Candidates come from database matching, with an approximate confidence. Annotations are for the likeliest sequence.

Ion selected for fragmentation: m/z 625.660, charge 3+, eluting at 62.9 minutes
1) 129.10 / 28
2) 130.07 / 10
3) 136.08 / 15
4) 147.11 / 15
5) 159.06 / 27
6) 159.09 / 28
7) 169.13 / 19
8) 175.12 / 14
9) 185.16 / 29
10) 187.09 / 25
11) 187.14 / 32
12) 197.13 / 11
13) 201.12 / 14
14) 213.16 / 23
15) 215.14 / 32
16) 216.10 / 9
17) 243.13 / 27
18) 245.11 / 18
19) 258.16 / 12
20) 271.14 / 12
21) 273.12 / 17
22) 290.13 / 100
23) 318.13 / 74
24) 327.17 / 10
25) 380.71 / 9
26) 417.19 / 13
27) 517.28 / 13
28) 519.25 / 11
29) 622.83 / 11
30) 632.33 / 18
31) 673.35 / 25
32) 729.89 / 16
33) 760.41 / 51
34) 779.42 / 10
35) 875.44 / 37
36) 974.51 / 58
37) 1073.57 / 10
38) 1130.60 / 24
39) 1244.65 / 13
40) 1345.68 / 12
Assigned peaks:
- a2, 290.13
- b2, 318.13
- y8, 974.51
- y6, 760.41
- y7, 875.44
- LT-CO internal, 187.14
- LT internal, 215.14
- VL-CO internal, 185.16
- y1-H2O, 129.10
- imm(W), 159.09
- y12++, 673.35
- y10, 1130.60
- VL internal, 213.16
- TNG internal, 273.12
- y13++, 729.89
- y1, 147.11
- y11, 1244.65
- b3, 417.19
- y4, 517.28
- NGV internal, 271.14
- y12, 1345.68
- y11++, 622.83
- LT-H2O internal, 197.13
- y9, 1073.57
- y14++, 779.42
- TN internal, 216.10
- y6++, 380.71
Best candidate: MWVLTNGVVDSRPC(+71.04)VK
Confidence in the match: leaning
Neutral mass: 1873.958 Da

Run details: The analysed material came from Dreissena polymorpha. Proteolytic enzyme: trypsin. Spectra were acquired on Q Exactive HF.